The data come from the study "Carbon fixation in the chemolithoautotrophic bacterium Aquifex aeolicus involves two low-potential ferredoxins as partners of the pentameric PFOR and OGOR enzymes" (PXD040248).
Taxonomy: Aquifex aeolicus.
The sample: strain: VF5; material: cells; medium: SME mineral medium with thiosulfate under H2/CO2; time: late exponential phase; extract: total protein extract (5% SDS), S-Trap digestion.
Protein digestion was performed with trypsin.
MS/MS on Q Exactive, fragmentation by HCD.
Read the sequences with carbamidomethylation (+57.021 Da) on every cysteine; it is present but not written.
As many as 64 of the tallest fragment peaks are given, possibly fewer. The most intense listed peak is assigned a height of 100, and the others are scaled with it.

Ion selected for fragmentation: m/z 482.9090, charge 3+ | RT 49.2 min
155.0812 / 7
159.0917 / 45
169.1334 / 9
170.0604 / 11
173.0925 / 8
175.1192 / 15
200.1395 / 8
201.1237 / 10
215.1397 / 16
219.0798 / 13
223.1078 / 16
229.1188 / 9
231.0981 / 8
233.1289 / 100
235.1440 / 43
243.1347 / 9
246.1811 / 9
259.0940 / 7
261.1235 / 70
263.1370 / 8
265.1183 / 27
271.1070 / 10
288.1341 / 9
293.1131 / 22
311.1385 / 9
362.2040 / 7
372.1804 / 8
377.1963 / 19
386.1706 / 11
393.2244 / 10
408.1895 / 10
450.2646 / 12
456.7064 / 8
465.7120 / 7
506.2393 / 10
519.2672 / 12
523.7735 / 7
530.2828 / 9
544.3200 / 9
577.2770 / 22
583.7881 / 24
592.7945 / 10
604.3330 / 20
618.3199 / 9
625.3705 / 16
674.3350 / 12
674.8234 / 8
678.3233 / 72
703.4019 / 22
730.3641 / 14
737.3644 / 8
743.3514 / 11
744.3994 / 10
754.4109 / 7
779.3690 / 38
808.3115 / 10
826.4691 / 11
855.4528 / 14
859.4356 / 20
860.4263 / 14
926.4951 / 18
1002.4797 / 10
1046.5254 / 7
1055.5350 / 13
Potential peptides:
* VYEEATEHEIVK [secure, 99%]
Modifications: none; Formula: C64H99N15O23; Calculated monoisotopic mass: 1445.7038 Da; Intensity explained: 18%; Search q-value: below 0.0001; Protein match: PSP1 C-terminal domain-containing protein (aq_1527, O67487); Precursor neutral mass: 1445.705 Da
Annotated peaks:
246.1811  y2
625.3705  y5
754.4109  y6
855.4528  y7
926.4951  y8
1055.5350  y9
592.7945  y10^2+
674.3350  y11^2+
263.1370  b2
519.2672  y9-H2O^2+
583.7881  y10-H2O^2+
235.1440  a2
Likely also present: AM[+15.9949]VESNAAEHFAR/3 at m/z 483.56, with y1 175.1192, b2 219.0798, y3 393.2244, y4 530.2828, y6 730.3641, y9 1002.4797